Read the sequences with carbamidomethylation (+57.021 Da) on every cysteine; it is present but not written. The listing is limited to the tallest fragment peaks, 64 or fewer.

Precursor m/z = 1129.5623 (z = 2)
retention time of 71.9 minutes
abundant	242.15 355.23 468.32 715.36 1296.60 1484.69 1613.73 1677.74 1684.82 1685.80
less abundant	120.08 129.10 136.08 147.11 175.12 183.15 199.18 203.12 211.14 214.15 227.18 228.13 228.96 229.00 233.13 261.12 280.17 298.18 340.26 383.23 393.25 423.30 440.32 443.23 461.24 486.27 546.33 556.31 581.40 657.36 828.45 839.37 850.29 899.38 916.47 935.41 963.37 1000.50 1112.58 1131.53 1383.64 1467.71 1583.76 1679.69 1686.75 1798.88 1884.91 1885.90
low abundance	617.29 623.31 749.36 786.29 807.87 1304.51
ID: ILQLIPGMNM[Oxidation]MGDIPEDQVK
ID confidence: possible
Alternatives: ILQLIPGM[Oxidation]NMMGDIPEDQVK (possible); ILQLIPGMNMM[Oxidation]GDIPEDQVK (unlikely)
Too few site-determining ions to place the modification firmly.
Assignments, assuming the first: 355.23 -> b3, 468.32 -> b4, 1677.74 -> y15, 715.36 -> y6, 1613.73 -> y15-CH4SO, 242.15 -> int. LQ, 227.18 -> b2, 839.37 -> y15 2+, 828.45 -> y7, 440.32 -> a4, 199.18 -> a2, 1000.50 -> y9, 147.11 -> y1, 129.10 -> y1-H2O, 211.14 -> int. IP, 1885.90 -> y17-H2O, 214.15 -> int. LQ-CO, 183.15 -> int. IP-CO, 1131.53 -> y10, 228.13 -> int. QV, 581.40 -> b5

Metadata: Conditions of this sample: organism: Metallosphaera javensis; material: whole cells; treatment: none (host monoculture). Digested with trypsin. The spectra come from Orbitrap Exploris 480, and fragmentation was by HCD.